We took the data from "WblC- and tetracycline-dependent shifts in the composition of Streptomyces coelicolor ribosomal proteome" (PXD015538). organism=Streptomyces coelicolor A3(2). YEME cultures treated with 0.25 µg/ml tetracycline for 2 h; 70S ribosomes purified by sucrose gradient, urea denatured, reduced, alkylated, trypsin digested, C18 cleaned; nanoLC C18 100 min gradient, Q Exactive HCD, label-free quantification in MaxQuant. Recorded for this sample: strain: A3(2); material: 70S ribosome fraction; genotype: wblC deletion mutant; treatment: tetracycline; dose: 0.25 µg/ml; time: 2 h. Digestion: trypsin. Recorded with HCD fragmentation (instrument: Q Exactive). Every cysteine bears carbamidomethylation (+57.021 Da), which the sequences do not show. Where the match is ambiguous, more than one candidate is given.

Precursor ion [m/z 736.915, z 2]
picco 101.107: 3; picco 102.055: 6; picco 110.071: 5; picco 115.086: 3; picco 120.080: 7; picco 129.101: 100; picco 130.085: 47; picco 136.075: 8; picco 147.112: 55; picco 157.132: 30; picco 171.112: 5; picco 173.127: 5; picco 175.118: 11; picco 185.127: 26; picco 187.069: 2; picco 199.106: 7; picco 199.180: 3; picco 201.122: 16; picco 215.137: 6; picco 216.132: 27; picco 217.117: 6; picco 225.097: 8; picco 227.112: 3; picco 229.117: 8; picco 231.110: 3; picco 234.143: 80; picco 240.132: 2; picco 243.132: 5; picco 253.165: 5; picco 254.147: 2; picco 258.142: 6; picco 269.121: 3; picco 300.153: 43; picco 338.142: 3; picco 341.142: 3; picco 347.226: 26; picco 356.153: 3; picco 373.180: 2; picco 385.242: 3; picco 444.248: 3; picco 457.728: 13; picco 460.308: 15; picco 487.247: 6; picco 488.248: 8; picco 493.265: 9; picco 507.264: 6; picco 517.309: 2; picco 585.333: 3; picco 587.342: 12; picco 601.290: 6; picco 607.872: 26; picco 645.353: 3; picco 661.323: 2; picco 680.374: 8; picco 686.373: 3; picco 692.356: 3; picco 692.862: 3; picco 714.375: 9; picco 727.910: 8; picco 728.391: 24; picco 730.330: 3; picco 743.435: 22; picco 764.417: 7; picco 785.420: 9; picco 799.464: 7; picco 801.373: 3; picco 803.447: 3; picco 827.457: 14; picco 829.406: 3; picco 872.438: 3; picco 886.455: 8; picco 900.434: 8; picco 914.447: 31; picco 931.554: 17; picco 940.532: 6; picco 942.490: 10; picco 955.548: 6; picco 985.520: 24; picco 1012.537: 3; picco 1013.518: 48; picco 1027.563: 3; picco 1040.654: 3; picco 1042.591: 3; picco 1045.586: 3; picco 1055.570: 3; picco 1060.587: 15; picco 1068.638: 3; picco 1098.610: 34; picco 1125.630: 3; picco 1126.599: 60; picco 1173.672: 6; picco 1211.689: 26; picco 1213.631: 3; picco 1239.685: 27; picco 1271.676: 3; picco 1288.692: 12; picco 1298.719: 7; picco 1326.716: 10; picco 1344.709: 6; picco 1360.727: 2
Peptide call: LADLESREVLLSK, probability 99%
Mods: none | Calculated monoisotopic mass: 1471.8246 Da | Matched intensity: 72% | Bond coverage: 10 of 12 | Protein's organism: Streptomyces coelicolor | Precursor neutral mass: 1471.815 Da
Annotation: 101.107 -> imm(K), 102.055 -> imm(E), 129.101 -> y1-H2O, 130.085 -> y1-NH3, 147.112 -> y1, 157.132 -> a2, 173.127 -> internal-LS-CO, 185.127 -> b2, 187.069 -> internal-AD, 201.122 -> internal-LS, 215.137 -> internal-LE-CO, 216.132 -> y2-H2O, 217.117 -> y2-NH3, 229.117 -> internal-DL, 234.143 -> y2, 243.132 -> internal-LE, 300.153 -> b3, 347.226 -> y3, 373.180 -> internal-ESR, 457.728 -> b8^2, 460.308 -> y4, 507.264 -> b9^2, 587.342 -> y10^2, 680.374 -> y12^2, 727.910 -> p-H2O^2, 886.455 -> a8, 914.447 -> b8, 931.554 -> y8, 985.520 -> a9, 1013.518 -> b9, 1042.591 -> y9-H2O, 1060.587 -> y9, 1098.610 -> a10, 1126.599 -> b10, 1173.672 -> y10, 1211.689 -> a11, 1239.685 -> b11, 1271.676 -> y11-NH3, 1288.692 -> y11, 1298.719 -> a12, 1326.716 -> b12